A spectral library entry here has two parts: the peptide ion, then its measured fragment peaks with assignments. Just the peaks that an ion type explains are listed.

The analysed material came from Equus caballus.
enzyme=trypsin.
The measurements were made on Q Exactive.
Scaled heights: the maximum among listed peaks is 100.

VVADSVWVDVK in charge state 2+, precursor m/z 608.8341
171.149=100 [a2]; 199.144=38 [b2]
129.103=18 [y1-18]; 246.182=17 [y2]
646.357=17 [y5]; 1018.522=17 [y9]
159.092=16 [imm(W)]; 147.113=13 [y1]
361.208=11 [y3]; 401.183=11 [internal WVD]
460.277=10 [y4]; 373.169=7 [internal VADS]
256.093=7 [internal ADS-18]; 947.482=6 [y8]
286.156=6 [internal VW]; 143.118=5 [internal VA-28]
187.072=5 [internal AD]; 130.087=5 [y1-17]
171.113=5 [internal VA]; 832.456=5 [y7]
274.104=5 [internal ADS]; 258.160=5 [internal VW-28]
745.427=3 [y6]; 488.215=3 [internal DSVW]
302.135=3 [internal DSV]; 284.125=3 [internal DSV-18]
454.231=3 [b5-18]
Reliability: 99%